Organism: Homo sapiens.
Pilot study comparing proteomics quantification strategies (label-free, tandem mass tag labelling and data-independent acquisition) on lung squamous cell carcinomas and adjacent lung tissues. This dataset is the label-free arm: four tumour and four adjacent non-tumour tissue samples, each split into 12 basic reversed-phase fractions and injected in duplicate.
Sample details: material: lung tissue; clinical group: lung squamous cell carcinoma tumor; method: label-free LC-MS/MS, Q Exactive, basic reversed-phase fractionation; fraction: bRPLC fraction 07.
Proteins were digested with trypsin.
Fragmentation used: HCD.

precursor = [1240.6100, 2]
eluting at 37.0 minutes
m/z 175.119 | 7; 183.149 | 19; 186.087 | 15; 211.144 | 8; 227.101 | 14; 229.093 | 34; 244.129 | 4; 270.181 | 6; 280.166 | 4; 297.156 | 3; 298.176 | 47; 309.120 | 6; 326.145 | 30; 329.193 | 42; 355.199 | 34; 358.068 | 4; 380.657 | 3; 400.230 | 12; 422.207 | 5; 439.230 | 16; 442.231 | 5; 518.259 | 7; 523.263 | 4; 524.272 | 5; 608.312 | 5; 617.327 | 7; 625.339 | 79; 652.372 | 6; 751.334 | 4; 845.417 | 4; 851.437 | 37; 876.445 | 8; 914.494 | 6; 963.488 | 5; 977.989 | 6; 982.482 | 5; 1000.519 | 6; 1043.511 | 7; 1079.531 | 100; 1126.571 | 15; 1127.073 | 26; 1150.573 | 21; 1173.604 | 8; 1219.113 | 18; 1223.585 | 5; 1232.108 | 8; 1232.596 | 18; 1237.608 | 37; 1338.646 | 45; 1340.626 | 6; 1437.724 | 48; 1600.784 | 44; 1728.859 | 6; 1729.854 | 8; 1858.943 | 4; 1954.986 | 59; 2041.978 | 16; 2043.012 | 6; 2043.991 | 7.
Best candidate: (carb)-GQPLSPEKYVTSAPMPEPQAPGR
Match confidence: confident
Molecular formula: C108H170N30O35S; Protein: Immunoglobulin heavy constant mu (IGHM, P01871); Location: 369-391
Fragment matches:
175.12  y1+
183.15  internal PL-CO
211.14  internal PL
227.10  internal PE
229.09  b2+
280.17  internal PLS-H2O
297.16  internal PQA
298.18  internal PLS
309.12  b3-NH3+
326.15  b3+
329.19  y3+
355.20  internal PEK
400.23  y4+
422.21  b4-NH3+
439.23  b4+
442.23  internal SPEK
518.26  internal PEKY
524.27  internal PLSPE
608.31  y6-NH3+
617.33  internal PEKYV
625.34  y6+
851.44  y8+
977.99  y18++
982.48  y9+
1043.51  b9+
1079.53  y10+
1126.57  y21++
1127.07  y21++ M+1
1150.57  y11+
1232.11  parent-NH3++
1237.61  y12+
1338.65  y13+
1437.72  y14+
1600.78  y15+
1728.86  y16+
1729.85  y16+ M+1
1954.99  y18+